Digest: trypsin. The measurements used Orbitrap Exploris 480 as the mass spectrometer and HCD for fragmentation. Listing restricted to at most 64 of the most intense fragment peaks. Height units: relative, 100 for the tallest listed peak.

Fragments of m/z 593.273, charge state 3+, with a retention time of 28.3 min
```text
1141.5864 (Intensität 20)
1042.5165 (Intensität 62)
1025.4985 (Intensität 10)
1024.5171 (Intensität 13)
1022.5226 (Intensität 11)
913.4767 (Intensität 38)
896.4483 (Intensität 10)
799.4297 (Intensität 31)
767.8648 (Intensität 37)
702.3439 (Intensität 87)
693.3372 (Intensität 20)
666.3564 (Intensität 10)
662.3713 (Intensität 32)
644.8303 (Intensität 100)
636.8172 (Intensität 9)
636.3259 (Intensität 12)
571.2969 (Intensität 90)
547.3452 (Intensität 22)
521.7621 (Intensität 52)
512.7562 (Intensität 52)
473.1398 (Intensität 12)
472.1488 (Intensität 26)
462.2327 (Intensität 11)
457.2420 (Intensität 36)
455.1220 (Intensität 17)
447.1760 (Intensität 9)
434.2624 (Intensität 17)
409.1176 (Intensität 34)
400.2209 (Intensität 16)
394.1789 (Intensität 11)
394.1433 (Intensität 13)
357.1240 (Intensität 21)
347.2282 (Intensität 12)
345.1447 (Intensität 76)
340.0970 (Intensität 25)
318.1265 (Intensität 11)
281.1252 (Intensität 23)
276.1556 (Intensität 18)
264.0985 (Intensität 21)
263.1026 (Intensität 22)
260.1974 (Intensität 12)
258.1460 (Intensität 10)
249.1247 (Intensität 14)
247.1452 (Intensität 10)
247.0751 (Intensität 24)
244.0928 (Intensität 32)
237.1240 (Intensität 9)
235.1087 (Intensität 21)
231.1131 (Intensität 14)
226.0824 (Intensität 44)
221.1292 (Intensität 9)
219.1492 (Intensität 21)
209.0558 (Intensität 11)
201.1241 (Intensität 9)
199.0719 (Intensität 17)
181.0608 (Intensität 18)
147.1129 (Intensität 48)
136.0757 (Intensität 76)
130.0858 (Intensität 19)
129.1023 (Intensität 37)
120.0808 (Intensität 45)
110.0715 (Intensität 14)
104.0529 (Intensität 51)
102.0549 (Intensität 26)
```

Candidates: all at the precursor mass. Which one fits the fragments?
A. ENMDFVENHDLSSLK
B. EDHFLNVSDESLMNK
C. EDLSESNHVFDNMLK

A, that is, ENMDFVENHDLSSLK.

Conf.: confident, 99%
Matched peaks: 102.05: a1 | 104.05: imm. M | 110.07: imm. H | 120.08: imm. F | 129.10: y1-H2O | 130.09: y1-NH3 | 147.11: y1 | 201.12: LS internal | 219.15: FV-CO internal | 226.08: b2-H2O | 235.11: DF-CO internal | 244.09: b2 | 247.08: MD internal | 247.15: FV internal | 260.20: y2 | 263.10: DF internal | 347.23: y3 | 357.12: b3-H2O | 394.14: MDF internal | 400.22: y7^2 | 434.26: y4 | 457.24: y8^2 | 472.15: b4-H2O | 512.76: y9-H2O^2 | 521.76: y9^2 | 547.35: y5 | 571.30: y10^2 | 644.83: y11^2 | 662.37: y6 | 693.34: y12-H2O^2 | 702.34: y12^2 | 767.86: y13^2 | 799.43: y7 | 896.45: y8-NH3 | 913.48: y8 | 1025.50: y9-NH3 | 1042.52: y9 | 1141.59: y10